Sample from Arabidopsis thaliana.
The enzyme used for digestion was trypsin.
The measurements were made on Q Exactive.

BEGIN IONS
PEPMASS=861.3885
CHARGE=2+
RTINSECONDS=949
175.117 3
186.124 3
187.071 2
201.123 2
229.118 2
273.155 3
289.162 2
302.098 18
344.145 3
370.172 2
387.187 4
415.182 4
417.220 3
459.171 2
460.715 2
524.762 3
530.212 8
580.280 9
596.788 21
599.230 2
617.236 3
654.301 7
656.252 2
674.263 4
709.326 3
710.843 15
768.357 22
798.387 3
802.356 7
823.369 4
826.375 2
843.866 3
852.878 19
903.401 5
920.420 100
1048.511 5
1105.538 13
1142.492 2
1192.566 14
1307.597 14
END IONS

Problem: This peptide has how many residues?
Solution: Residue count: 15.

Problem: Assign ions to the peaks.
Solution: 175.117 (y(1)), 186.124 (int. GK), 187.071 (b(2)), 201.123 (int. DL-28), 229.118 (int. DL), 273.155 (int. SGK), 289.162 (y(2)), 302.098 (b(3)), 344.145 (int. DDL), 387.187 (a(4)), 415.182 (b(4)), 417.220 (y(3)), 459.171 (int. DDLD), 460.715 (y(7)(2+)), 524.762 (y(8)(2+)), 530.212 (b(5)), 580.280 (y(4)), 596.788 (y(10)(2+)), 599.230 (b(6)-18), 617.236 (b(6)), 654.301 (y(11)(2+)), 656.252 (b(7)-18), 674.263 (b(7)), 709.326 (y(5)), 710.843 (y(12)(2+)), 768.357 (y(13)(2+)), 802.356 (b(8)), 823.369 (y(6)), 852.878 (precursor-17(2+)), 903.401 (y(7)-17), 920.420 (y(7)), 1048.511 (y(8)), 1105.538 (y(9)), 1142.492 (b(11)), 1192.566 (y(10)), 1307.597 (y(11))

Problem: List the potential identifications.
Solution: {"ADDLDSGKPNEYQNR": "99%"}

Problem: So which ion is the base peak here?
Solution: The ion at m/z 920.420 is y(7), corresponding to the last 7 residues (PNEYQNR), charge 1+.

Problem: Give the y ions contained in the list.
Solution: y1, y2, y3, y4, y5, y6, y7, y8, y9, y10, y11, y12 and y13.

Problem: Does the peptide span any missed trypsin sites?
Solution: No, none.

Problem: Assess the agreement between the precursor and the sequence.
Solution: With a calculated m/z of 861.3899, the error comes to -1.6 ppm.